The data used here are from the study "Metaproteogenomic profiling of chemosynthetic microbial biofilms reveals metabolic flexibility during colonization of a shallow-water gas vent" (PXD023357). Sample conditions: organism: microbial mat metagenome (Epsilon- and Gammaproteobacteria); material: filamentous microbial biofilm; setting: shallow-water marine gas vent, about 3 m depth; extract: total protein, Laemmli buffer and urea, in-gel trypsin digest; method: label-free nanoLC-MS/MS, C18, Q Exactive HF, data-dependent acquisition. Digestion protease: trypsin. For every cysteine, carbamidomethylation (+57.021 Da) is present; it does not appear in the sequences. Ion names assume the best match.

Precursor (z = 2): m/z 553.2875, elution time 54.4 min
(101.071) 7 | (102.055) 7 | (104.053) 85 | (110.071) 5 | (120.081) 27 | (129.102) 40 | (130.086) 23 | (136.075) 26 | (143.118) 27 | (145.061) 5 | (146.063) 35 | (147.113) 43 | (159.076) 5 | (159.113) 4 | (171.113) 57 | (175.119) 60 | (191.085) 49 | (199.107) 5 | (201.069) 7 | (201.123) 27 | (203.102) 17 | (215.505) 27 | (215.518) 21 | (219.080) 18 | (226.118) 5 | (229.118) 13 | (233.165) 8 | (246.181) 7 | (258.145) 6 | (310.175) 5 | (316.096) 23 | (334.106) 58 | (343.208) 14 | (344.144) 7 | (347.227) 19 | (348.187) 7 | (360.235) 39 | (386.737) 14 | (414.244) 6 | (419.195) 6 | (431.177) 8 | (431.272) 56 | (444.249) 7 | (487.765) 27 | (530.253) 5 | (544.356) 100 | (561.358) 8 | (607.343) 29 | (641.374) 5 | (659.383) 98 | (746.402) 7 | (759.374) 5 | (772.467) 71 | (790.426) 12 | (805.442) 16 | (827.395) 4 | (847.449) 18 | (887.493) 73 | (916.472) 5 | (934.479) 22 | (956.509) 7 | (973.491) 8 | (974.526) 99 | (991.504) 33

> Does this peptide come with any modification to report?
Yes, namely oxidation on M1.

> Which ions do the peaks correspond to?
147.113 -> y(1) +K | 431.272 -> y(3) +QR | 544.356 -> y(4) +L | 659.383 -> y(5) +D | 772.467 -> y(6) +L | 386.737 -> y(6)^2 | 887.493 -> y(7) +D | 444.249 -> y(7)^2 | 219.080 -> b(2) +M[Oxidation]A | 334.106 -> b(3) +D | 129.102 -> y(1)-18 | 130.086 -> y(1)-17 | 414.244 -> y(3)-17 | 641.374 -> y(5)-18 | 201.069 -> b(2)-18 | 316.096 -> b(3)-18 | 191.085 -> a(2) | 201.123 -> int DL-28 | 229.118 -> int DL | 344.144 -> int DLD | 101.071 -> immonium Q | 104.053 -> immonium M

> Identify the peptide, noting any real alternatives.
1. M[Oxidation]ADLDLQRK	near certain

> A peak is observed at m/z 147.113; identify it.
m/z 147.113 = y(1); the last residue (K), charge 1+.

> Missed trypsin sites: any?
Yes, 1: after R8.

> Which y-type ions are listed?
y1, y3, y4, y5, y6 and y7.

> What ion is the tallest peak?
The ion y(4) gives the peak at m/z 544.356; it corresponds to the last 4 residues (LQRK), charge 1+.